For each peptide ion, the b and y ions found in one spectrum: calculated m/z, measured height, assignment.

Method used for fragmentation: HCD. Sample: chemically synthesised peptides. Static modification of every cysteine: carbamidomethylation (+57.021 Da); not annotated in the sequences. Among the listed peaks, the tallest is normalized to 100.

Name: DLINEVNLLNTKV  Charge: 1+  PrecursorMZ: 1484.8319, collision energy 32
mz[229.118] = 16 <b2+>
mz[246.181] = 25 <y2+>
mz[342.202] = 32 <b3+>
mz[347.229] = 11 <y3+>
mz[456.245] = 61 <b4+>
mz[461.272] = 39 <y4+>
mz[574.356] = 31 <y5+>
mz[585.288] = 100 <b5+>
mz[684.356] = 44 <b6+>
mz[687.440] = 13 <y6+>
mz[798.399] = 30 <b7+>
mz[801.483] = 35 <y7+>
mz[900.551] = 16 <y8+>
mz[911.483] = 79 <b8+>
mz[1024.567] = 11 <b9+>

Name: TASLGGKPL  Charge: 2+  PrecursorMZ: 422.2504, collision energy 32
mz[132.102] = 1 <y1+>
mz[173.092] = 100 <b2+>
mz[229.155] = 90 <y2+>
mz[260.124] = 29 <b3+>
mz[292.692] = 6 <y6++>
mz[336.208] = 2 <y7++>
mz[357.250] = 10 <y3+>
mz[414.271] = 8 <y4+>
mz[471.293] = 88 <y5+>
mz[584.377] = 17 <y6+>
mz[615.346] = 1 <b7+>
mz[671.409] = 43 <y7+>
mz[742.446] = 3 <y8+>

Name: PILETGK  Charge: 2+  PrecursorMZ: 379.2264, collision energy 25
mz[147.113] = 6 <y1+>
mz[204.134] = 6 <y2+>
mz[211.144] = 28 <b2+>
mz[305.182] = 21 <y3+>
mz[324.228] = 4 <b3+>
mz[330.700] = 1 <y6++>
mz[434.225] = 11 <y4+>
mz[453.271] = 4 <b4+>
mz[547.309] = 100 <y5+>
mz[611.340] = 1 <b6+>
mz[660.393] = 44 <y6+>